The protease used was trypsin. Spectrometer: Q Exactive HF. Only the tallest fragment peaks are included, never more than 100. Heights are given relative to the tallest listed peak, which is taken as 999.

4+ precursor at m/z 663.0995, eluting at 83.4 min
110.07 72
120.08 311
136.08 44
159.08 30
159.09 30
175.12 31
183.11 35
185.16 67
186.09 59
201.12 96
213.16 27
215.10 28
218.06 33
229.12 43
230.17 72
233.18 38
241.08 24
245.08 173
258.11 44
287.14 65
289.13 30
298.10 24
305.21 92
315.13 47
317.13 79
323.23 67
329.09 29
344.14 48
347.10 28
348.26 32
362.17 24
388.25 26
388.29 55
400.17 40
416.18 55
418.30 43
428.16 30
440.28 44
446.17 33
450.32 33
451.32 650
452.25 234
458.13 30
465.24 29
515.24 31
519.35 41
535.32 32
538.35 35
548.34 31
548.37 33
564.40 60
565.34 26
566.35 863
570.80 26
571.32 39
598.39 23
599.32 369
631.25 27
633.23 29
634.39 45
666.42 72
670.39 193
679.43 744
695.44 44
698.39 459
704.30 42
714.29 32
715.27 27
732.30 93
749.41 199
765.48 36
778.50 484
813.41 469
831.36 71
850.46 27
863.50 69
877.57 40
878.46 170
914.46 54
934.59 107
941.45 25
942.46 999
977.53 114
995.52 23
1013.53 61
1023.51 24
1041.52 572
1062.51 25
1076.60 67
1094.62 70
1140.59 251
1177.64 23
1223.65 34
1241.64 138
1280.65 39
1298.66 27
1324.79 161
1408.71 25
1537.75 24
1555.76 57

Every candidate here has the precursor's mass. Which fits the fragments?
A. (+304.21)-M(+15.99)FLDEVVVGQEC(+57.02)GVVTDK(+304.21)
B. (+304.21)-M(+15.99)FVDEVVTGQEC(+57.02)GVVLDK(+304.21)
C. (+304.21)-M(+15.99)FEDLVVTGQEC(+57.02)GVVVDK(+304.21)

(+304.21)-M(+15.99)FVDEVVTGQEC(+57.02)GVVLDK(+304.21), option B.

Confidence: secure
Fragment ions: {"imm F": 120.08, "int TG": 159.08, "int VT-H2O": 183.11, "int VL-CO": 185.16, "int GQ": 186.09, "int VT": 201.12, "int VL": 213.16, "int VD": 215.10, "int C(+57.02)G": 218.06, "int EV": 229.12, "int DE": 245.08, "int QE": 258.11, "int TGQ": 287.14, "intact tag": 305.21, "int GQE": 315.13, "int C(+57.02)GV": 317.13, "int EC(+57.02)G-H2O": 329.09, "int VDE": 344.14, "int EC(+57.02)G": 347.10, "int FVD": 362.17, "int TGQE": 416.18, "int EC(+57.02)GV": 446.17, "y1": 451.32, "b1": 452.25, "b2-CH4SO": 535.32, "y2-H2O": 548.34, "y2": 566.35, "a2": 571.32, "b2": 599.32, "b3-CH4SO": 634.39, "a3": 670.39, "y3": 679.43, "b3": 698.39, "b4-CH4SO": 749.41, "y4": 778.50, "b4": 813.41, "y5": 877.57, "b5-CH4SO": 878.46, "a5": 914.46, "y6": 934.59, "b5": 942.46, "b6-CH4SO": 977.53, "a6": 1013.53, "b6-H2O": 1023.51, "b6": 1041.52, "b7-CH4SO": 1076.60, "y7": 1094.62, "b7": 1140.59, "b8-CH4SO": 1177.64, "b8": 1241.64, "b9-H2O": 1280.65, "b9": 1298.66, "b10-H2O": 1408.71, "b11-H2O": 1537.75, "b11": 1555.76}